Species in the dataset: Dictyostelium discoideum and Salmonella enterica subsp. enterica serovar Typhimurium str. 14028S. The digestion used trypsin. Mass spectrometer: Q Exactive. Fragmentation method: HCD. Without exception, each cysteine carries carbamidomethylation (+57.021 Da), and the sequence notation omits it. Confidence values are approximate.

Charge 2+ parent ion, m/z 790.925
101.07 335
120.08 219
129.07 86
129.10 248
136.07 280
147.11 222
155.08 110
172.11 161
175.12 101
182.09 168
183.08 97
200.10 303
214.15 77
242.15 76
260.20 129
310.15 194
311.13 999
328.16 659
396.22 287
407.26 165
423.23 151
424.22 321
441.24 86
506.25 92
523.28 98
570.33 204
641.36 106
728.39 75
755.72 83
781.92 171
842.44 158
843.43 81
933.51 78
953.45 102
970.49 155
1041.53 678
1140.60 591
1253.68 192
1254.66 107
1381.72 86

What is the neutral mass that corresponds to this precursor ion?
Subtract 1.00728 from the m/z and multiply the result by 2: 1579.835 Da.

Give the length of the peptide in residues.
Peptide length = 14 residues.

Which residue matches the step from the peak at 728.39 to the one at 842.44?
A difference of 114.05 is observed; it matches asparagine (N), residue mass 114.04.

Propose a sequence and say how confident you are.
QAQIVAQNSAYFLK
Estimated confidence: 99%

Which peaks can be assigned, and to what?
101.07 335 a(1)
120.08 219 imm F
129.07 86 ?
129.10 248 y(1)-H2O
136.07 280 imm Y
147.11 222 y(1)
155.08 110 ?
172.11 161 a(2)
175.12 101 ?
182.09 168 b(2)-H2O
183.08 97 b(2)-NH3
200.10 303 b(2)
214.15 77 internal QI-CO
242.15 76 internal QI
260.20 129 y(2)
310.15 194 b(3)-H2O
311.13 999 b(3)-NH3
328.16 659 b(3)
396.22 287 ?
407.26 165 y(3)
423.23 151 b(4)-H2O
424.22 321 b(4)-NH3
441.24 86 b(4)
506.25 92 ?
523.28 98 b(5)-NH3
570.33 204 y(4)
641.36 106 y(5)
728.39 75 y(6)
755.72 83 ?
781.92 171 p-H2O++
842.44 158 y(7)
843.43 81 ?
933.51 78 ?
953.45 102 ?
970.49 155 y(8)
1041.53 678 y(9)
1140.60 591 y(10)
1253.68 192 y(11)
1254.66 107 ?
1381.72 86 ?